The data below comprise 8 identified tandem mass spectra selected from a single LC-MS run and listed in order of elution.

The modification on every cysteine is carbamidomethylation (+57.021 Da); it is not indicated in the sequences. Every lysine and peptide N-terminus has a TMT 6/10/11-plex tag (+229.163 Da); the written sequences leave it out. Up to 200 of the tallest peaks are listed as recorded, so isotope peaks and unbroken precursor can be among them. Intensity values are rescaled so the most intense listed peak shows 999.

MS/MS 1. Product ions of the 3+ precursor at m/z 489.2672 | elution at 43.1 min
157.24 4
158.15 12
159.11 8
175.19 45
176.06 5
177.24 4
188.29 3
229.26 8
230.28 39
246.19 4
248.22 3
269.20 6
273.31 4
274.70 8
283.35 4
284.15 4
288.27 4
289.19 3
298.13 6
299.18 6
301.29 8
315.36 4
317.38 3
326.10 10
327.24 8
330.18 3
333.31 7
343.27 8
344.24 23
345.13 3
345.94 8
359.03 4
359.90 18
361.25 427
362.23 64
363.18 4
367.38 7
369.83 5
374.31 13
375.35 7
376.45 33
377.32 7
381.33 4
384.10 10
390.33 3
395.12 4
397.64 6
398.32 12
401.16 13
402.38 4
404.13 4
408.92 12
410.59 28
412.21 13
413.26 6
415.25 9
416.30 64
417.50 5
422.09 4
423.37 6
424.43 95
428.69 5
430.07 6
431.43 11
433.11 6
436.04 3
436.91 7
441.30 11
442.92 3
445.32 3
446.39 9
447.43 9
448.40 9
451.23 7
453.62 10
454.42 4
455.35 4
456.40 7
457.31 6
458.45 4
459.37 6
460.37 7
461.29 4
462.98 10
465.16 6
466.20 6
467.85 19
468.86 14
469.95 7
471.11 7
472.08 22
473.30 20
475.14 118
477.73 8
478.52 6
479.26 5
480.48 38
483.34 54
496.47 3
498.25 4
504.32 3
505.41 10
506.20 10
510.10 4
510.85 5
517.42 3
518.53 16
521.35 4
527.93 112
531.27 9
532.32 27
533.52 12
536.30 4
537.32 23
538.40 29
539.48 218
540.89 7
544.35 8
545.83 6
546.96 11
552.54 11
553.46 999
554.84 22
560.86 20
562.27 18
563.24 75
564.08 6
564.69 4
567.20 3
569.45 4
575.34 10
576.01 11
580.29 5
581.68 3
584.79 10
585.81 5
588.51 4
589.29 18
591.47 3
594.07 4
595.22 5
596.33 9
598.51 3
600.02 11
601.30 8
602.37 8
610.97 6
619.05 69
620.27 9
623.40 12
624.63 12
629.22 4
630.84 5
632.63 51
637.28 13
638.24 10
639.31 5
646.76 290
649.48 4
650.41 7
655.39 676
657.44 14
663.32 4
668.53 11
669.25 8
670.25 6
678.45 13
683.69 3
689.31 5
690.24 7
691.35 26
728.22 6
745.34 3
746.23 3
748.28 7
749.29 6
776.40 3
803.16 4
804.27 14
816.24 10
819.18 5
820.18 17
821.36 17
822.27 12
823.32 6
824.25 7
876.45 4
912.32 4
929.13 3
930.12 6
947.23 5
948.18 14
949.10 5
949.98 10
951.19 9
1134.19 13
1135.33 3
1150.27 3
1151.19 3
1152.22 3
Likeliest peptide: MKEEEWR
ID confidence: 90%
Other contenders: none in contention
Calculated monoisotopic mass: 1464.7801 Da
Identified fragments: 175.19 = y1, 344.24 = y2-NH3, 361.25 = y2 or b1, 424.43 = b3 2+, 483.34 = parent-H2O 3+, 553.46 = y6 2+ or b5 2+, 646.76 = b6 2+

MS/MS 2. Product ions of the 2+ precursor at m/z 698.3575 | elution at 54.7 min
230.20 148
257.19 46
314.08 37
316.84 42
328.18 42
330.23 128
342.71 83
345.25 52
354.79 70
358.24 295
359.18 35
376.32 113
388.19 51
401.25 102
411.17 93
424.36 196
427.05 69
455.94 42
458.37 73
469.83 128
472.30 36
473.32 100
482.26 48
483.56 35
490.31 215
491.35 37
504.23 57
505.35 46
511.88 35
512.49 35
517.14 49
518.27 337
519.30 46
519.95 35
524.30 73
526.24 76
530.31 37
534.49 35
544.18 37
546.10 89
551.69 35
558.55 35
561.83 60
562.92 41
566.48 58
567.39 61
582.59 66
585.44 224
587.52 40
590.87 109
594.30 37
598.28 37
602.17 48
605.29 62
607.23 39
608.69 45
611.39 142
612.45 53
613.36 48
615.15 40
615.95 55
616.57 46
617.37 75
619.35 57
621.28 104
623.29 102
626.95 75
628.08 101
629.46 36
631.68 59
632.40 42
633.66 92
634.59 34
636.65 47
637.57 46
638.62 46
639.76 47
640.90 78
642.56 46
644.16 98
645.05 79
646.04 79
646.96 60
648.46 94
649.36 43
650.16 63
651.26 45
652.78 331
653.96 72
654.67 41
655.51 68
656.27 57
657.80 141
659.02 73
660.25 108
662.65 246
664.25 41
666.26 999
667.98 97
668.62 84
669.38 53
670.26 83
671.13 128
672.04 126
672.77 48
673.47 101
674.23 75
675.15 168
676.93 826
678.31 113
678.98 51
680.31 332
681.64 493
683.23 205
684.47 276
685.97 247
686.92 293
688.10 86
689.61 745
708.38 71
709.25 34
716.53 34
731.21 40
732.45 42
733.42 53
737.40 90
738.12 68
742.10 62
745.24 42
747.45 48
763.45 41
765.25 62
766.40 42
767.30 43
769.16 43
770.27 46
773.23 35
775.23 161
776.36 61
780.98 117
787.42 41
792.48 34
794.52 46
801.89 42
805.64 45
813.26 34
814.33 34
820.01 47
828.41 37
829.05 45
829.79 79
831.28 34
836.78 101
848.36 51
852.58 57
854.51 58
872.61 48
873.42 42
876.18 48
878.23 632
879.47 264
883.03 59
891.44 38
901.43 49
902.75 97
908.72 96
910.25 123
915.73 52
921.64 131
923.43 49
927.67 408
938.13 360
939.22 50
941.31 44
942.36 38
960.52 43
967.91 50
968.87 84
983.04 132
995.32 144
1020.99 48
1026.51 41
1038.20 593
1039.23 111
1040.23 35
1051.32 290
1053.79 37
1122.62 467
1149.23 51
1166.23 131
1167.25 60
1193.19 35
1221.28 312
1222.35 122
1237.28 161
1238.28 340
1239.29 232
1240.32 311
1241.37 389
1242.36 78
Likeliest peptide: QCPCYLAVR
ID confidence: 99%
Other contenders: none in contention
Calculated monoisotopic mass: 1394.7002 Da
Identified fragments: 330.23 = a1, 358.24 = b1, 359.18 = b1 M+1, 518.27 = b2, 519.30 = b2 M+1, 615.15 = b3, 621.28 = y5, 689.61 = parent-H2O 2+, 775.23 = b4, 776.36 = b4 M+1, 878.23 = y7, 938.13 = b5, 939.22 = b5 M+1, 1038.20 = y8, 1039.23 = y8 M+1, 1051.32 = b6, 1221.28 = b8, 1222.35 = b8 M+1

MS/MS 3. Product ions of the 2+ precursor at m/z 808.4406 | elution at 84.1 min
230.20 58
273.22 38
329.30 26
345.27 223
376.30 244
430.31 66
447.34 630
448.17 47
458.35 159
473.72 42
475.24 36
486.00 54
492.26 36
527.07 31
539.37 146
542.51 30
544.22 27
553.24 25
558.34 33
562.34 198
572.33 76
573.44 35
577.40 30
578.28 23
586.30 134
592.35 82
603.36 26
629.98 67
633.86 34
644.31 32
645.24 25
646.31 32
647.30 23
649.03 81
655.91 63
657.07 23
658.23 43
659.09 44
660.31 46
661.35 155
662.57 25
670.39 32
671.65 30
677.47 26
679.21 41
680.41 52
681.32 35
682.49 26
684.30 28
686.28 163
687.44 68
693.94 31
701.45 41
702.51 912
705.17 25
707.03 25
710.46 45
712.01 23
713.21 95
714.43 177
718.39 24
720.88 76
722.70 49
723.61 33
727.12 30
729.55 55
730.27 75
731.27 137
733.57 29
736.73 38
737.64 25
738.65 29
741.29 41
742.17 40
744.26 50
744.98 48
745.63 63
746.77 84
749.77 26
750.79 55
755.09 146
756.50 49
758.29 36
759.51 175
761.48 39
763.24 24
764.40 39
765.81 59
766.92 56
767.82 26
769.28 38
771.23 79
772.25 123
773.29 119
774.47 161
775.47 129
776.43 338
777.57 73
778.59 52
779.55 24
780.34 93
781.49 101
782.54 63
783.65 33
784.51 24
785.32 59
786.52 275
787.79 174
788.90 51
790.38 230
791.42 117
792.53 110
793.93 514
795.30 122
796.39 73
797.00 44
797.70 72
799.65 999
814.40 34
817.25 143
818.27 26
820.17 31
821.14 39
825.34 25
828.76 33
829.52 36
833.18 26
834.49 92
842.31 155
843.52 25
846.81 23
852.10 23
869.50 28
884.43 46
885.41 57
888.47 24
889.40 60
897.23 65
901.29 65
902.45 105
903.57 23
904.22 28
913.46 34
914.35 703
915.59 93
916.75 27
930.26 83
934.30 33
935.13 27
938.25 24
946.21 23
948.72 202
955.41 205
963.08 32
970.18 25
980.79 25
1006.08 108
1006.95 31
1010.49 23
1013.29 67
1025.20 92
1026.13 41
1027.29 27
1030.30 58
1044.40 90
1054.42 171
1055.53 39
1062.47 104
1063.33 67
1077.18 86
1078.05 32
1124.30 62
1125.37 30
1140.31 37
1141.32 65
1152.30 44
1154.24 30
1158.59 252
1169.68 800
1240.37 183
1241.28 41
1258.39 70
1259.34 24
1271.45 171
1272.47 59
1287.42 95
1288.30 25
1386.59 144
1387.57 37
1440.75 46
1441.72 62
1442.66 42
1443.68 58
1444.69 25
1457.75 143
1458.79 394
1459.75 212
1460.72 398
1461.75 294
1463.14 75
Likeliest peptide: DINNIDYYK
ID confidence: 99%
Other contenders: none in contention
Calculated monoisotopic mass: 1614.8659 Da
Identified fragments: 345.27 = b1, 376.30 = y1, 430.31 = a2, 458.35 = b2, 539.37 = y2, 572.33 = b3, 573.44 = b3 M+1, 686.28 = b4, 687.44 = b4 M+1, 702.51 = y3, 781.49 = b5-H2O, 799.65 = parent-H2O 2+, 817.25 = y4, 818.27 = y4 M+1, 914.35 = b6, 1044.40 = y6, 1158.59 = y7, 1271.45 = y8, 1272.47 = y8 M+1

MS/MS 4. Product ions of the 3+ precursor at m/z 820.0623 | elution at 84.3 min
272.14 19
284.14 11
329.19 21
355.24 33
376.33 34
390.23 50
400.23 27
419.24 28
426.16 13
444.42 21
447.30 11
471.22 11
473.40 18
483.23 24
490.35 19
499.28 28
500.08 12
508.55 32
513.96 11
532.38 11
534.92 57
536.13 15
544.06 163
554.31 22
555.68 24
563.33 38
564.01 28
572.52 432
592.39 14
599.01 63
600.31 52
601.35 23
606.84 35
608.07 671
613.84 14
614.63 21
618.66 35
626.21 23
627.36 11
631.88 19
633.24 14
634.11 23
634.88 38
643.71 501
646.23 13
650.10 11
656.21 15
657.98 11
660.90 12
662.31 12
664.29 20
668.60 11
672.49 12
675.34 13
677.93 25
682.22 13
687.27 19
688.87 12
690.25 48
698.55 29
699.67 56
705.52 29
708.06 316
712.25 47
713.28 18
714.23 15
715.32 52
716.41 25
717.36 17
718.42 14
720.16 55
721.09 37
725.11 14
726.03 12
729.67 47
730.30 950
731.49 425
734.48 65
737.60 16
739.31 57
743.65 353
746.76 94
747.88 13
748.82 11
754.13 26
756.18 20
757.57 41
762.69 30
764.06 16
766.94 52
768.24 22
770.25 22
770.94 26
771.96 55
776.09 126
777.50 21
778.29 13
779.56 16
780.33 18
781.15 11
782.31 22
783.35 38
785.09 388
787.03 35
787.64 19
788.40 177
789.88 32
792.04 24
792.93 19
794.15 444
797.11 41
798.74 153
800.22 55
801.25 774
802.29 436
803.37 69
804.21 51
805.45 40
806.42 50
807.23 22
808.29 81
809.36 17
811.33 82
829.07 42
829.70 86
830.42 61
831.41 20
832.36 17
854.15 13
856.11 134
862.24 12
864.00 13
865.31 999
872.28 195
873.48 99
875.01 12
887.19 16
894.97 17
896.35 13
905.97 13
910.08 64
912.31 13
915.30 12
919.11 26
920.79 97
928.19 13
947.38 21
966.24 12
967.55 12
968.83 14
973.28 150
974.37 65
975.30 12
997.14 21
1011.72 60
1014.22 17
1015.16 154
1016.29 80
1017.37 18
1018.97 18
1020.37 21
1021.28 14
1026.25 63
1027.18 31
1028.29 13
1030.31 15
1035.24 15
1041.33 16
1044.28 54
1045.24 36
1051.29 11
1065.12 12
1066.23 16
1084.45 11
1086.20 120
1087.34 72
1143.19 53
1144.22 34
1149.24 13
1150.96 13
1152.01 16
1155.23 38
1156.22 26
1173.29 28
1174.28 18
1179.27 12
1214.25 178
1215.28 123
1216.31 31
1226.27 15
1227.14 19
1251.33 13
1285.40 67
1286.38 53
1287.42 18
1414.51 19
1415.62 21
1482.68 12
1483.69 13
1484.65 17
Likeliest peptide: CPLDDGQAGAAEATAAPTLEDR
ID confidence: 99%
Other contenders: none in contention
Calculated monoisotopic mass: 2457.1645 Da
Identified fragments: 643.71 = b11 2+, 708.06 = b12 2+, 715.32 = b4, 716.41 = b4 M+1, 730.30 = y6, 731.49 = y6 M+1, 743.65 = b13 2+, 794.15 = b14 2+, 801.25 = y7, 802.29 = y7 M+1, 829.70 = b15 2+, 856.11 = b16-H2O 2+ or b16-NH3 2+, 865.31 = b16 2+, 872.28 = y8, 873.48 = y8 M+1, 920.79 = y19-H2O 2+, 973.28 = y9, 974.37 = y9 M+1, 1015.16 = b7, 1016.29 = b7 M+1, 1044.28 = y10, 1045.24 = y10 M+1, 1086.20 = b8, 1087.34 = b8 M+1, 1143.19 = b9, 1144.22 = b9 M+1, 1173.29 = y11, 1174.28 = y11 M+1, 1214.25 = b10, 1215.28 = b10 M+1, 1285.40 = b11, 1286.38 = b11 M+1

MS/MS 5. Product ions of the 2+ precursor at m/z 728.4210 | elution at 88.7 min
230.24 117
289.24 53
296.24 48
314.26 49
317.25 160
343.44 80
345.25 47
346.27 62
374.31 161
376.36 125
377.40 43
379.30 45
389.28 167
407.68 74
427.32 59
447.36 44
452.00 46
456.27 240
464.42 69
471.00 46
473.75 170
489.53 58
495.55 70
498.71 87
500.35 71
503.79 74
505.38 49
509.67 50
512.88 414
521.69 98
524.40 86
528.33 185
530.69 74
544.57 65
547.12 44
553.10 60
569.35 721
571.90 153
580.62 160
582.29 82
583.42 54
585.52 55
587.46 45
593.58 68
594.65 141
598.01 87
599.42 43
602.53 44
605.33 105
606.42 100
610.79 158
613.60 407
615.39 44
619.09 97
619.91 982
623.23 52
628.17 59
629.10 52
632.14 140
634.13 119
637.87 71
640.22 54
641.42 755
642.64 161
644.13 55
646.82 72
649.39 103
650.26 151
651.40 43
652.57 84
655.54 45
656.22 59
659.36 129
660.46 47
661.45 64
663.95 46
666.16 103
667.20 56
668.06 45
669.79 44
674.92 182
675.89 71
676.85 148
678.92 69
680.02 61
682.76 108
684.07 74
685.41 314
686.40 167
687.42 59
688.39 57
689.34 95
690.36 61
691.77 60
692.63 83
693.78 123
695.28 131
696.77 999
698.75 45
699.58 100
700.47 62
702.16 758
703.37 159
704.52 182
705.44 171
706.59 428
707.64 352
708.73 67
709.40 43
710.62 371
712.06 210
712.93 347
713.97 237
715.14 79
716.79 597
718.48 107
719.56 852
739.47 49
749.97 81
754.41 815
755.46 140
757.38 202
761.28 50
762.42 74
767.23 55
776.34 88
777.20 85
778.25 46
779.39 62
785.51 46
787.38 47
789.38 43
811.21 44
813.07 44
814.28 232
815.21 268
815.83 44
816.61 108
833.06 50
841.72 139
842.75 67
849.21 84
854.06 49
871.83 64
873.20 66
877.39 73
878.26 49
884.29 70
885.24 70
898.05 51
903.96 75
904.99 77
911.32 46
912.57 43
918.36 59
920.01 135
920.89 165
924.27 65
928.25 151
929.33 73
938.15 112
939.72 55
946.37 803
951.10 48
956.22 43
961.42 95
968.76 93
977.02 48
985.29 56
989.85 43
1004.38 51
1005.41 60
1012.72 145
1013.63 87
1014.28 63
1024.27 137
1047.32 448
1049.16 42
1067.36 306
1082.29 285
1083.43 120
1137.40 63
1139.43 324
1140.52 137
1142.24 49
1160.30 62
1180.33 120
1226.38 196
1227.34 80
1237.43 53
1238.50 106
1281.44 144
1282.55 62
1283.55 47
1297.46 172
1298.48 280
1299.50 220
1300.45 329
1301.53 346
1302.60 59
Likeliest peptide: SGPGLLPSEITR
ID confidence: 99%
Other contenders: none in contention
Calculated monoisotopic mass: 1454.8296 Da
Identified fragments: 471.00 = b3, 605.33 = y5, 623.23 = b5-H2O, 641.42 = b5, 702.16 = y6, 719.56 = parent-H2O 2+, 754.41 = b6, 755.46 = b6 M+1, 815.21 = y7, 928.25 = y8, 929.33 = y8 M+1, 985.29 = y9, 1067.36 = b9, 1082.29 = y10, 1083.43 = y10 M+1, 1139.43 = y11, 1140.52 = y11 M+1, 1180.33 = b10, 1281.44 = b11, 1282.55 = b11 M+1

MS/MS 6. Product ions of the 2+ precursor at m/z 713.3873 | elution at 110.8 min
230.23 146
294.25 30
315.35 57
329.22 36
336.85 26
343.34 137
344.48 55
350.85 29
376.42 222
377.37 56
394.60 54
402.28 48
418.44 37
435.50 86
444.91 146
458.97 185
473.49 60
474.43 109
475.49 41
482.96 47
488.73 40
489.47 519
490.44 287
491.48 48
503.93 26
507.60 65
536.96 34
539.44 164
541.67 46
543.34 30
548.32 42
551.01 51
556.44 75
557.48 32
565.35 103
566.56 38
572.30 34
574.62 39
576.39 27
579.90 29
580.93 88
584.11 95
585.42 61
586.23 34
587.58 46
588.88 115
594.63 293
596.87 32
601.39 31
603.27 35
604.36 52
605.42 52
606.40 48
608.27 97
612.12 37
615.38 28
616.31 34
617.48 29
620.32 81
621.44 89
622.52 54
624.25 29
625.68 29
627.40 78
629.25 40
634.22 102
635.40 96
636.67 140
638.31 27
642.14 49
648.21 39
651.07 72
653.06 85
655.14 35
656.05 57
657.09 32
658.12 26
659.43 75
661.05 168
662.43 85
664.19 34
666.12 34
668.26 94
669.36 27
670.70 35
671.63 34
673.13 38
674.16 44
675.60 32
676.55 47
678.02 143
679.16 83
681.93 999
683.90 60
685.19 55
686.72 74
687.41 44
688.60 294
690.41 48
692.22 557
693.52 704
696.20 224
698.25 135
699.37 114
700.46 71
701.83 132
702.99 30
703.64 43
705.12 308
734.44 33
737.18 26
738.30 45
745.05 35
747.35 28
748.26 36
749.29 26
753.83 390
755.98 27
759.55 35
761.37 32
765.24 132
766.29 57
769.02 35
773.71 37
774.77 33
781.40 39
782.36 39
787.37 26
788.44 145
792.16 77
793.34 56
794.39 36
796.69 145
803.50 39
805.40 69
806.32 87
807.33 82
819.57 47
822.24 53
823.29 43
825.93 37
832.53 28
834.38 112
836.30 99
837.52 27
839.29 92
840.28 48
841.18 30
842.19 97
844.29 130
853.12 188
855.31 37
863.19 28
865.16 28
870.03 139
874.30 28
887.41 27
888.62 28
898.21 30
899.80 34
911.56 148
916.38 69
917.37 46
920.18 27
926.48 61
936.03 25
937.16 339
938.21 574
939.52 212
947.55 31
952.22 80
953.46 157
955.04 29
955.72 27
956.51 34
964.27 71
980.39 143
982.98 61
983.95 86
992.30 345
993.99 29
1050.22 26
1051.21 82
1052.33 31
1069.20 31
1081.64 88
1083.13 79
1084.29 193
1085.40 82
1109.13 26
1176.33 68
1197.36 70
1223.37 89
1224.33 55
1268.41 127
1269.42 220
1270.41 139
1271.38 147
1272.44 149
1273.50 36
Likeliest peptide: LMCMGDIK
ID confidence: 90%
Other contenders: none in contention
Calculated monoisotopic mass: 1424.7595 Da
Identified fragments: 343.34 = b1, 376.42 = y1, 377.37 = y1 M+1, 474.43 = b2, 475.49 = b2 M+1, 489.47 = y2, 604.36 = y3, 616.31 = b3-H2O, 634.22 = b3, 765.24 = b4, 766.29 = b4 M+1, 822.24 = b5, 937.16 = b6

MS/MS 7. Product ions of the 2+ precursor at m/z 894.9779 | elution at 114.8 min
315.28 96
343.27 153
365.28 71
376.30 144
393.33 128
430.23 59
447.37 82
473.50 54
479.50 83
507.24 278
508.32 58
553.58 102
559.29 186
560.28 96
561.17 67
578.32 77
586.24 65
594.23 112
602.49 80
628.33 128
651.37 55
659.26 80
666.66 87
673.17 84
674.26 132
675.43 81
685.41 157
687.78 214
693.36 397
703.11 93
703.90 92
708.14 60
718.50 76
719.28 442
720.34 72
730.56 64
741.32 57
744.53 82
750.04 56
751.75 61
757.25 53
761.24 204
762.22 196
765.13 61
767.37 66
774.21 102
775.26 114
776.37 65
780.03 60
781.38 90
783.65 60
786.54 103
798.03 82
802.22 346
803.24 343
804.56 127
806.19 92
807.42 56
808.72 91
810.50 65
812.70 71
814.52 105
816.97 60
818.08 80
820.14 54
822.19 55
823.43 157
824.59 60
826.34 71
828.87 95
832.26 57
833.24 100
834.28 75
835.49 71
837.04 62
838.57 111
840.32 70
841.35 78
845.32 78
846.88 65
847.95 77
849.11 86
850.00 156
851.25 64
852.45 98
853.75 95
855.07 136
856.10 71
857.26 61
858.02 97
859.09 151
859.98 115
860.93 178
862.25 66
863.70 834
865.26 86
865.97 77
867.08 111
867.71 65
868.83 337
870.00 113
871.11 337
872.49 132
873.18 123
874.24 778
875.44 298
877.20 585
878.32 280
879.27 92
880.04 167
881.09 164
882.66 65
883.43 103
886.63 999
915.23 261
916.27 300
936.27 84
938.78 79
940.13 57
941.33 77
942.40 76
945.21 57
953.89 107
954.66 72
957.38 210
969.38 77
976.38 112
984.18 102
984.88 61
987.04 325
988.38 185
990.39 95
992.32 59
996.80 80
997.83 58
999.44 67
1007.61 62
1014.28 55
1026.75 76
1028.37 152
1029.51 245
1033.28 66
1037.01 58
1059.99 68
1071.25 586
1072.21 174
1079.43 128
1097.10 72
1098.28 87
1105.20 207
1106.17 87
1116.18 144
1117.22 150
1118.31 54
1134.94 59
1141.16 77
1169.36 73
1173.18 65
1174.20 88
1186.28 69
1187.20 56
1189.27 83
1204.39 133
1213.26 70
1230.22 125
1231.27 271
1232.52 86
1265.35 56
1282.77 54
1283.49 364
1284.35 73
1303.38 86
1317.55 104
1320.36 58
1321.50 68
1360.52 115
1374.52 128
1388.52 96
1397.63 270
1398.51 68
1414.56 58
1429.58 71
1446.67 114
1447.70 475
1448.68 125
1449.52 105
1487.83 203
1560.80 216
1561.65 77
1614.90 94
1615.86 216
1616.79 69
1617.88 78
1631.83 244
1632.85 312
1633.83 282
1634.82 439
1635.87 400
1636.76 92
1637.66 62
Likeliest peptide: LSENEIICNALQR
ID confidence: 90%
Other contenders: none in contention
Calculated monoisotopic mass: 1787.9403 Da
Identified fragments: 343.27 = b1, 430.23 = b2, 559.29 = b3, 673.17 = b4, 761.24 = y6, 774.21 = a5, 802.22 = b5, 874.24 = y7, 875.44 = y7 M+1, 886.63 = parent-NH3 2+, 915.23 = b6, 1028.37 = b7, 1429.58 = y12-NH3, 1446.67 = y12

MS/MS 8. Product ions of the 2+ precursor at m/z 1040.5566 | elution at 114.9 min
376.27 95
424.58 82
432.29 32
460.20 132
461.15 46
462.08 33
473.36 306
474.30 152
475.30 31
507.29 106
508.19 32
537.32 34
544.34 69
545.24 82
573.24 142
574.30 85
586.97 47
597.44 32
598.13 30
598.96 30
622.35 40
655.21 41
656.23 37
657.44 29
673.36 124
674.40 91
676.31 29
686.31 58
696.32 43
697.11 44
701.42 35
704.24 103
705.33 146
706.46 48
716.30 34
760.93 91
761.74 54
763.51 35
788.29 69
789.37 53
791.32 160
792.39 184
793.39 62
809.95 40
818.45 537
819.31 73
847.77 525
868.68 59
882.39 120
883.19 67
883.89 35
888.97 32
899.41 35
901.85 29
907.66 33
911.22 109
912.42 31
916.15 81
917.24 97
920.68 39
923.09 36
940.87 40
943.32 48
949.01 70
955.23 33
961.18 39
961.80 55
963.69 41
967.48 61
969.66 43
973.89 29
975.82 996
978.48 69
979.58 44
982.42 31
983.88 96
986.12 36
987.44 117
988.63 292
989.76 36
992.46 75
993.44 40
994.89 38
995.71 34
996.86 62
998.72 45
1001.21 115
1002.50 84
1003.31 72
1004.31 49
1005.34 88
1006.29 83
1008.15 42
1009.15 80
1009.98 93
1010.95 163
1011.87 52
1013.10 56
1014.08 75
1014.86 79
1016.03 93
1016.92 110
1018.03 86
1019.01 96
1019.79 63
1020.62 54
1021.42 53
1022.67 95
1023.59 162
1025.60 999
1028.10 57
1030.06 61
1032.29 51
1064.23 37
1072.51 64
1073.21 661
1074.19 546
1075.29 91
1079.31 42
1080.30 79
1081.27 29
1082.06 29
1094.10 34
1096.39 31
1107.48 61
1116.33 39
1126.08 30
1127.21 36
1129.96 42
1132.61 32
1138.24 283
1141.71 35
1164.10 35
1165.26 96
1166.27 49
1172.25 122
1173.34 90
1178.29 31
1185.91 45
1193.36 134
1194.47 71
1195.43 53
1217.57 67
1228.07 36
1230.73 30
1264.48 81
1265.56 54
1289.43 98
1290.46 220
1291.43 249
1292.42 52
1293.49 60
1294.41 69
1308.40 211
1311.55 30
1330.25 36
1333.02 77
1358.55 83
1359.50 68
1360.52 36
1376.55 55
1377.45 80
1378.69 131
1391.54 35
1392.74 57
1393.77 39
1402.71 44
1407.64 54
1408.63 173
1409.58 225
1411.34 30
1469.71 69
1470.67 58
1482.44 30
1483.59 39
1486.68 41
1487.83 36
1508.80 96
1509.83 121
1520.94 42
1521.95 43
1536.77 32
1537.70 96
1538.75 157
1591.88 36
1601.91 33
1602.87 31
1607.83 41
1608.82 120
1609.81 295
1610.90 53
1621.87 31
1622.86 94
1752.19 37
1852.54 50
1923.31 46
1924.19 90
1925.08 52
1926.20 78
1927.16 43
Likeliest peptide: TEIMSPLYQDEAPK
ID confidence: 90%
Other contenders: none in contention
Calculated monoisotopic mass: 2079.0964 Da
Identified fragments: 376.27 = y1, 432.29 = a2, 460.20 = b2, 461.15 = b2 M+1, 473.36 = y2, 544.34 = y3, 545.24 = a3, 573.24 = b3, 673.36 = y4, 676.31 = a4, 686.31 = b4-H2O, 704.24 = b4, 788.29 = y5, 791.32 = b5, 899.41 = y6-NH3, 1289.43 = y9, 1407.64 = b10, 1536.77 = b11, 1607.83 = b12

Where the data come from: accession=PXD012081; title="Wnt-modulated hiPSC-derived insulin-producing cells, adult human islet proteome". The analysed material came from Homo sapiens. Recorded for this sample: run type: fraction series; material: hiPSC-derived pancreatic endocrine cells and adult pancreatic islets (mixed in TMT pool); extract: basic pH reversed-phase peptide fraction. Digestion enzyme: trypsin. The peptide ions were fragmented by CID; the mass spectrometer was Orbitrap Fusion. The fragment scans are low resolution (about ±0.5 m/z).